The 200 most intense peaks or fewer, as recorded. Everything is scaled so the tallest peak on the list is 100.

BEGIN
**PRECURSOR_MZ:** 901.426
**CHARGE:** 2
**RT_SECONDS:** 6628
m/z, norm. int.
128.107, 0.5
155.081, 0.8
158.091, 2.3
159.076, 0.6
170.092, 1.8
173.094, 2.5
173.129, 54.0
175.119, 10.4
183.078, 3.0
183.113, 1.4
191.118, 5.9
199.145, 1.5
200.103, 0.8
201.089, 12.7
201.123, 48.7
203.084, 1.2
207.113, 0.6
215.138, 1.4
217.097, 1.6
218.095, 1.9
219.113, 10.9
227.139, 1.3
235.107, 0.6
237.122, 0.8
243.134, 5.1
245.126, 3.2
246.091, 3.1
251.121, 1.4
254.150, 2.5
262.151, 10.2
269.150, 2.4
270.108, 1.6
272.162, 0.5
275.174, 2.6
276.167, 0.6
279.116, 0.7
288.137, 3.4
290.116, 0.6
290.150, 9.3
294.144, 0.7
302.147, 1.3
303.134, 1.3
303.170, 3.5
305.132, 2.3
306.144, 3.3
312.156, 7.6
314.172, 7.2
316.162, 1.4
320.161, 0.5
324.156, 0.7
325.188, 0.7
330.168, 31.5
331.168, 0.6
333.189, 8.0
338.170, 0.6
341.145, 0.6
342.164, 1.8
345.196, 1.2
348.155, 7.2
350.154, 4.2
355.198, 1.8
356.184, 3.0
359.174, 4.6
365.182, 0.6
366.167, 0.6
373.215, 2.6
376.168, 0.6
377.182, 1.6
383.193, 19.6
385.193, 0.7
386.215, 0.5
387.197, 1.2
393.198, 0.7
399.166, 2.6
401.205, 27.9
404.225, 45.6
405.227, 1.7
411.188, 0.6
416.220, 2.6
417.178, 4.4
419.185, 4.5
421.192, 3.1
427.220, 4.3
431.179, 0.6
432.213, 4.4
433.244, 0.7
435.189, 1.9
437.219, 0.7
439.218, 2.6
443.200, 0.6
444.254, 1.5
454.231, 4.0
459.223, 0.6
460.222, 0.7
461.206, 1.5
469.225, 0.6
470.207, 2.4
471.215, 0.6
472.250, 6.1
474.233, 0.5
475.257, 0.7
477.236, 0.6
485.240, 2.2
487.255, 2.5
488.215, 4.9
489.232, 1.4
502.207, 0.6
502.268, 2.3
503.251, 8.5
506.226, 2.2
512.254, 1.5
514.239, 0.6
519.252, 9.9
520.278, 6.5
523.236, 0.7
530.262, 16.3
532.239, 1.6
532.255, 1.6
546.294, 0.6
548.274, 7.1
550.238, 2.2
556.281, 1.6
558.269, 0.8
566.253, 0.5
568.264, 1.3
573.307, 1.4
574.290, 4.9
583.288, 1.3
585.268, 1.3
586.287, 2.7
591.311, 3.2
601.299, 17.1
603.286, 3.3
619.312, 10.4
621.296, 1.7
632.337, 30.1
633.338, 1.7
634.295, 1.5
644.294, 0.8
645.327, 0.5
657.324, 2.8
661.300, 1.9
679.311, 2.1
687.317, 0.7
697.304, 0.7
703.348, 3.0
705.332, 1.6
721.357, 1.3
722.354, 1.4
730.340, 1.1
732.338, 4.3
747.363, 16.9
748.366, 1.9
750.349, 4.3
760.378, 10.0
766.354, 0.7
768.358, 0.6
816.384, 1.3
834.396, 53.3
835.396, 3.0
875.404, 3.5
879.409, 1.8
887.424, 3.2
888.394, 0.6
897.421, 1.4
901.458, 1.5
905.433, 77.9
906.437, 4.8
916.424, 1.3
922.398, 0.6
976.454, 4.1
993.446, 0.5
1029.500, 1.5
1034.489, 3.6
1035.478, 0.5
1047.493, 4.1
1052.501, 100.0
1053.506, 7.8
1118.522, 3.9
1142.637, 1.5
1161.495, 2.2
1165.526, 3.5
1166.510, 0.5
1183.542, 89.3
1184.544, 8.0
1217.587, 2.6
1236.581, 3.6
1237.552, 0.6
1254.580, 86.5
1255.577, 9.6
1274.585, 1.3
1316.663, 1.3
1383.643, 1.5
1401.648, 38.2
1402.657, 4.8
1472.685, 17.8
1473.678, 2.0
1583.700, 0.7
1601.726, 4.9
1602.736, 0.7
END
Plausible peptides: {"SLEAFAMFASDLDAASR": "very strong"}
PTMs: none
Chemical formula: C78H120N20O27S
Intensity explained: 82%
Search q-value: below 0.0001
Precursor neutral mass: 1800.837 Da
Residues the ladder does not order: S1-L2
What each peak is: y1-NH3 at 158.091 | internal AS at 159.076 | internal EA-CO at 173.094 | a2 at 173.129 | y1 at 175.119 | internal EA-H2O at 183.078 | b2-H2O at 183.113 | internal AF-CO at 191.118 | internal EA at 201.089 | b2 at 201.123 | internal AM at 203.084 | internal LE-CO at 215.138 | internal AF at 219.113 | internal LE at 243.134 | y2-NH3 at 245.126 | internal MF-CO at 251.121 | y2 at 262.151 | internal MF at 279.116 | internal FAS-H2O at 288.137 | internal AFA at 290.150 | internal FAS at 306.144 | b3-H2O at 312.156 | internal LEA at 314.172 | y3-NH3 at 316.162 | b3 at 330.168 | y3 at 333.189 | internal EAF at 348.155 | internal FAM at 350.154 | b4-H2O at 383.193 | y4-H2O at 386.215 | y4-NH3 at 387.197 | b4 at 401.205 | y4 at 404.225 | y4 isotope at 405.227 | internal AFAM at 421.192 | internal SDLD at 431.179 | y5 at 519.252 | a5 at 520.278 | b5-H2O at 530.262 | b5 at 548.274 | a6 at 591.311 | b6-H2O at 601.299 | b6 at 619.312 | y6 at 632.337 | y6 isotope at 633.338 | a7 at 722.354 | y7-NH3 at 730.340 | b7-H2O at 732.338 | y7 at 747.363 | y7 isotope at 748.366 | b7 at 750.349 | y8-H2O at 816.384 | y8 at 834.396 | y8 isotope at 835.396 | b8-H2O at 879.409 | y9-H2O at 887.424 | b8 at 897.421 | y9 at 905.433 | y9 isotope at 906.437 | y10-H2O at 1034.489 | y10-NH3 at 1035.478 | y10 at 1052.501 | y10 isotope at 1053.506 | y11-H2O at 1165.526 | y11-NH3 at 1166.510 | y11 at 1183.542 | y11 isotope at 1184.544 | y12-NH3 at 1237.552 | y12 at 1254.580 | y12 isotope at 1255.577 | y13-H2O at 1383.643 | y13 at 1401.648 | y13 isotope at 1402.657 | y14 at 1472.685 | y14 isotope at 1473.678 | y15 at 1601.726 | y15 isotope at 1602.736
Another precursor seems to contribute: NMITGAAQMDGAILVVAATDGPMAQTR (3+), giving b2 at 246.091 | y2 at 276.167 | b3 at 359.174 | b4 at 460.222 | y7 at 760.378 | y8 at 875.404 | y9 at 976.454 | y10 at 1047.493 | y11 at 1118.522 | y12 at 1217.587 | b13 at 1274.585 | y13 at 1316.663

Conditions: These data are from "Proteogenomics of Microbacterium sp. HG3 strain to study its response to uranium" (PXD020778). The sample under study is from Microbacterium sp. Sample conditions: strain: HG3. The digestion used trypsin. Data were collected on Q Exactive HF.